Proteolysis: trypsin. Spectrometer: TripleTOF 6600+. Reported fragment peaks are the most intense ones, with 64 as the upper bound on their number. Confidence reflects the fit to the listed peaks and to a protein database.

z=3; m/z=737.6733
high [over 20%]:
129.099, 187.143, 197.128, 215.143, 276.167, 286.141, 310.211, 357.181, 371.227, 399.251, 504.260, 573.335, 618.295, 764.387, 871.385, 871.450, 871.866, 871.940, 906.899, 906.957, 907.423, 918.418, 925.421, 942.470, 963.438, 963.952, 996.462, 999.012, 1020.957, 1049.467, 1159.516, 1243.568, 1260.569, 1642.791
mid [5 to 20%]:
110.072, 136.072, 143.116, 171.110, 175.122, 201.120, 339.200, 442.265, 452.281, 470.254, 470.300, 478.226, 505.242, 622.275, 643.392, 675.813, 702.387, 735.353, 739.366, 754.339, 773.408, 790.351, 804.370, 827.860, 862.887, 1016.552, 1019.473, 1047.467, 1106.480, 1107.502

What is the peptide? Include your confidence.
IGDIASFTYHSTGAWNDNNK
Probability: 99%

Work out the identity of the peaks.
110.07: imm H, 143.12: a2+, 171.11: b2+, 286.14: b3+, 442.27: a5+, 470.25: b5+, 622.28: y11++, 675.81: b13++, 754.34: y13++, 790.35: y6+, 804.37: b15++, 827.86: y14++, 871.39: y15++, 906.90: y16++, 918.42: y8+, 963.44: y17++, 1019.47: y9+, 1020.96: y18++, 1049.47: y19++, 1106.48: y10+, 1243.57: y11+

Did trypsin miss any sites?
Zero missed sites.